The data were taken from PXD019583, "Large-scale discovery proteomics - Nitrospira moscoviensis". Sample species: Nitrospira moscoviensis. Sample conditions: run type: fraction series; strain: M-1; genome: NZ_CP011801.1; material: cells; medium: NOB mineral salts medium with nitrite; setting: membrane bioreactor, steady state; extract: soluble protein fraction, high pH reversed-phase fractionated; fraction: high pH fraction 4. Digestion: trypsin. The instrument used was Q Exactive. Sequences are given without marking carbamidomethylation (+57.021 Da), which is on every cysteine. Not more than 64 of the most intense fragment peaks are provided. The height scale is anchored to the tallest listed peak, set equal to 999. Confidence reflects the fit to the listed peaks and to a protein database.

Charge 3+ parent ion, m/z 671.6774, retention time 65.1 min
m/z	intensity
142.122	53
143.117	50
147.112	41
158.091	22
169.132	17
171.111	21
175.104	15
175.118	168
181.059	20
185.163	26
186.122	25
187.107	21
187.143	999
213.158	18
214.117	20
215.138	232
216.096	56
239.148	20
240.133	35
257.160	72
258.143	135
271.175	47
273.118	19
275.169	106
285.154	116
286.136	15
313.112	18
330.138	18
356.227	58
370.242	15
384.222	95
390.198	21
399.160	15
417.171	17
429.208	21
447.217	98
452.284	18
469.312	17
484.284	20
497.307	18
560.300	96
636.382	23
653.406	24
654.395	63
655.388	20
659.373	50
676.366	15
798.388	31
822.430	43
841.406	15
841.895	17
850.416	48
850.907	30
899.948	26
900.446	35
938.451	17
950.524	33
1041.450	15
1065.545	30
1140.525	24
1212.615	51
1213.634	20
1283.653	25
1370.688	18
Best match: TIVSQNSAFDKYVLGDQK
Estimated confidence: 99%
Modifications: none | Formula: C89H141N23O30 | Calculated monoisotopic mass: 2012.0215 Da | Mass error: -5.5 ppm | Explained intensity: 70% | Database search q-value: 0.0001 | Species: Nitrospira moscoviensis | Measured neutral mass: 2012.010 Da | Residues whose order the peaks leave open: T1-I2, S4-N6
Interpreted peaks:
LG-CO internal: 143.117
y1: 147.112
LG internal: 171.111
IV-CO internal: 185.163
VS internal: 187.107
a2: 187.143
IV internal: 213.158
b2: 215.138
SQ internal: 216.096
y2-H2O: 257.160
y2-NH3: 258.143
NSA internal: 273.118
y2: 275.169
LGD internal: 286.136
SQN internal: 330.138
y3: 390.198
SQNS internal: 417.171
y4-H2O: 429.208
y4: 447.217
y5: 560.300
y6: 659.373
y14-NH3 2+: 798.388
y7: 822.430
y15-H2O 2+: 841.406
y15-NH3 2+: 841.895
y15 2+: 850.416
y16 2+: 899.948
y16 2+ isotope: 900.446
y8: 950.524
y9: 1065.545
y10: 1212.615
y11: 1283.653
y12: 1370.688